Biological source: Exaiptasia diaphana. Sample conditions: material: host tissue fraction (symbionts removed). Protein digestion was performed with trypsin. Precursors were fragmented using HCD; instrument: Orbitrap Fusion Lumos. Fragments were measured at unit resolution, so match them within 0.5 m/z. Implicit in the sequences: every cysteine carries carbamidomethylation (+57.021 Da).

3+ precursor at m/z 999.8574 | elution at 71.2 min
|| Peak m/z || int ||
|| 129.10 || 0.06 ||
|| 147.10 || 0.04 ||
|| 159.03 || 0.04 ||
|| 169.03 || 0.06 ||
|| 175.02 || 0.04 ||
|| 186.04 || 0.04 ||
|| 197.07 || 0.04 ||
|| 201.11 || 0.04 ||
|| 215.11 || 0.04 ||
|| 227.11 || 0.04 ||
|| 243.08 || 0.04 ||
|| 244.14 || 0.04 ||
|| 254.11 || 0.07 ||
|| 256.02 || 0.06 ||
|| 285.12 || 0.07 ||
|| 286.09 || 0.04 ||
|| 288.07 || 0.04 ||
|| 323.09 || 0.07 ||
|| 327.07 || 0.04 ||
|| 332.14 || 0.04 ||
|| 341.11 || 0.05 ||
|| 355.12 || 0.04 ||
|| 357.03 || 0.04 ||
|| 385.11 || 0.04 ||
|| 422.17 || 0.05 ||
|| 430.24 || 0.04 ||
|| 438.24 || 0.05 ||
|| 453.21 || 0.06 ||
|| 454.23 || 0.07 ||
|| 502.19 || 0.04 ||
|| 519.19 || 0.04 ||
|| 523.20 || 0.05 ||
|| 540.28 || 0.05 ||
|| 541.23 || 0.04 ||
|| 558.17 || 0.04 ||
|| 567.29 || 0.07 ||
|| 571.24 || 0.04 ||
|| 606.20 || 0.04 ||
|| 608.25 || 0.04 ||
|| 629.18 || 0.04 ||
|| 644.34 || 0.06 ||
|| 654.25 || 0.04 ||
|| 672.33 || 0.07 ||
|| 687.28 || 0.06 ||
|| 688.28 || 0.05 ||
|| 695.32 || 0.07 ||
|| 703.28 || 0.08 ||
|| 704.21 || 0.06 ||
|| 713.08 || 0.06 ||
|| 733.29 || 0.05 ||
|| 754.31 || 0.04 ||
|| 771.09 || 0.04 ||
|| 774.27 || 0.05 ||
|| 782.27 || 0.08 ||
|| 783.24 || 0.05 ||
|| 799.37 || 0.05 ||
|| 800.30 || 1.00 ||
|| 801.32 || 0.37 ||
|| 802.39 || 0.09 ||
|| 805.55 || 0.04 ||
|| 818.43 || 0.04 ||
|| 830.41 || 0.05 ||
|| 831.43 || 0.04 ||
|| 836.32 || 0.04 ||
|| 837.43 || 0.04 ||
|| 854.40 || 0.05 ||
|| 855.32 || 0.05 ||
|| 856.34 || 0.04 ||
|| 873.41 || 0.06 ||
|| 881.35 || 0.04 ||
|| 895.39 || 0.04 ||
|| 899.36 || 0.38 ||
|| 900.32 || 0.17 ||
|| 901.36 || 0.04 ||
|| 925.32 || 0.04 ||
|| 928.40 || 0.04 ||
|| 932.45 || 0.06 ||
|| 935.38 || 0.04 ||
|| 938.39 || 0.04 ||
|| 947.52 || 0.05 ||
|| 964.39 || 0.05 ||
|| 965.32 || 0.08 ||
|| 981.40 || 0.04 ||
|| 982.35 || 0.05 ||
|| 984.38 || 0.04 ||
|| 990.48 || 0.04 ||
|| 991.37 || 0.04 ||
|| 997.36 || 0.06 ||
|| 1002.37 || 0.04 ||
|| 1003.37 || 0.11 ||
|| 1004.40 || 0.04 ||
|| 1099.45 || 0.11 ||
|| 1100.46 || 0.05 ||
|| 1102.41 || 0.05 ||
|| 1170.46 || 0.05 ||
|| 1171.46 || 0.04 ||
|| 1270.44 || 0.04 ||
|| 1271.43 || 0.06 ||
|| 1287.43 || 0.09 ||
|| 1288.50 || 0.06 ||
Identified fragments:
y1: 147.10
y5: 519.19
y6: 606.20
y7: 703.28
y8: 800.30
y9: 899.36
y12: 1170.46
b3: 285.12
b5: 453.21
b6: 540.28
b7: 687.28
b8: 774.27
b9: 873.41
b11: 1102.41
b13: 1287.43
y11 or b23 2+: 1099.45
y8 isotope: 801.32
y9 isotope: 900.32
y12 isotope: 1171.46
b13 isotope: 1288.50
Top hit: VGQPASFSVQTNAPVGSVTATVVPPSGVESK 99%
Formula: C131H213N35O45
Calculated monoisotopic mass: 2996.5455 Da
Explained intensity: 43%
Bonds covered: 15 of 30
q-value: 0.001
Taxon: Exaiptasia diaphana
Precursor neutral mass: 2996.550 Da
Order taken from the database: V1-Q3, P4-A5, Q10-T11, N12-A13, P14-T19, A20-V22, G27-S30